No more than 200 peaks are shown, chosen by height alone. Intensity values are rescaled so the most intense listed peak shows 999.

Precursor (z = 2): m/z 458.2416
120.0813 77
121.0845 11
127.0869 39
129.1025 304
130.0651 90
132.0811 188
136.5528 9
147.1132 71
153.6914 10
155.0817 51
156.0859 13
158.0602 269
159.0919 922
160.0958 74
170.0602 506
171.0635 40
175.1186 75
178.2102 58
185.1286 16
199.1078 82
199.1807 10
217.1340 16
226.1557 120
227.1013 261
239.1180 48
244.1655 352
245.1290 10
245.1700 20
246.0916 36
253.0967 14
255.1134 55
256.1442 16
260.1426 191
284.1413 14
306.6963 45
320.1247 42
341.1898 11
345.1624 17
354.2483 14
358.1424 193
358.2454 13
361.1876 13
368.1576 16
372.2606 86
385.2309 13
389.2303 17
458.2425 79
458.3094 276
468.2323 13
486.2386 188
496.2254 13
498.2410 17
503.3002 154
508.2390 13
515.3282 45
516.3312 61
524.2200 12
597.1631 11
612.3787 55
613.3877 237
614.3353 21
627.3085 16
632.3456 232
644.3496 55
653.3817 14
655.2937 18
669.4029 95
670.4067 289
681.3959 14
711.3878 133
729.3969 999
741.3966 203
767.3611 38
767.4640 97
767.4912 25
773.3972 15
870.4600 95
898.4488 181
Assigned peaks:
| m/z | ion |
|---|---|
| 147.1132 | y(1) +K |
| 244.1655 | y(2) +P |
| 372.2606 | y(3) +K |
| 503.3002 | y(4) +M |
| 632.3456 | y(5) +E |
| 729.3969 | y(6) +P |
| 284.1413 | b(2) +WP |
| 129.1025 | y(1)-H2O |
| 226.1557 | y(2)-H2O |
| 354.2483 | y(3)-H2O |
| 614.3353 | y(5)-H2O |
| 711.3878 | y(6)-H2O |
| 655.2937 | b(5)-NH3 |
| 256.1442 | a(2) |
| 458.2425 | precursor^2 |
| 358.1424 | int. PEM |
| 486.2386 | int. PEMK |
| 159.0919 | W immonium |
| 160.0958 | W immonium iso1 |
| 245.1700 | y(2) iso1 |
Proposed peptides:
1. WPEMKPK, confident
Modifications: none; Molecular formula: C43H66N10O10S; Calculated mass: 914.4684 Da; Precursor mass error: +0.3 ppm; Cleavages seen: 6 of 6; Observed mass: 914.469 Da; Peptide ends: one end was not made by the enzyme; Residues whose order the peaks leave open: none

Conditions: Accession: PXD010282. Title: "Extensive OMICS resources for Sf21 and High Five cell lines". Organisms in this study: Spodoptera frugiperda and Trichoplusia ni. Digestion protease: trypsin. Fragment m/z values are singly charged equivalents where a charge could be assigned, and as recorded otherwise.